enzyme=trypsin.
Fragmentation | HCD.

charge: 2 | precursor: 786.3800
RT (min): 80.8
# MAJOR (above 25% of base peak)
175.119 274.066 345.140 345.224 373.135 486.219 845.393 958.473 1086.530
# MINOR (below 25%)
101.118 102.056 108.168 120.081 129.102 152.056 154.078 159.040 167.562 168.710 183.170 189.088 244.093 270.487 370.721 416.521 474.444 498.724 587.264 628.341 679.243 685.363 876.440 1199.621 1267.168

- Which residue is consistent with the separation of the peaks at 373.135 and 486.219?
  The gap equals 113.084 and corresponds to leucine or isoleucine (L/I), which has a residue mass of 113.084.

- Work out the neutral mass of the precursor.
  It comes to 1570.745 Da, via (m/z − 1.00728) × 2.

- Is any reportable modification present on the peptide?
  Yes, as follows: carbamylation on the N-terminus and carbamidomethylation on C7.

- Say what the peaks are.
  175.119 -> y1 +R | 345.224 -> y3 +GI | 628.341 -> y6 +PAD | 685.363 -> y7 +G | 845.393 -> y8 +C(cam) | 958.473 -> y9 +I | 1086.530 -> y10 +Q | 1199.621 -> y11 +I | 159.040 -> b1 +(carb)-D | 274.066 -> b2 +D | 373.135 -> b3 +V | 486.219 -> b4 +I | 345.140 -> a3 | 244.093 -> int ADG

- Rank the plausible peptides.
  (carb)-DDVIQIC(cam)GPADGIR
Confidence in the match: near certain, 99%

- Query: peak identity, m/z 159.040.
  m/z 159.040 is identified as b1, representing the first residue (D), charge 1+.

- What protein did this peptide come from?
  Alpha-globin transcription factor CP2 (TFCP2, Q12800), residues 363 to 376.

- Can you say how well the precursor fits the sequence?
  By calculation the m/z is 786.3778, which means an error of +2.9 ppm.

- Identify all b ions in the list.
  b1, b2, b3 and b4.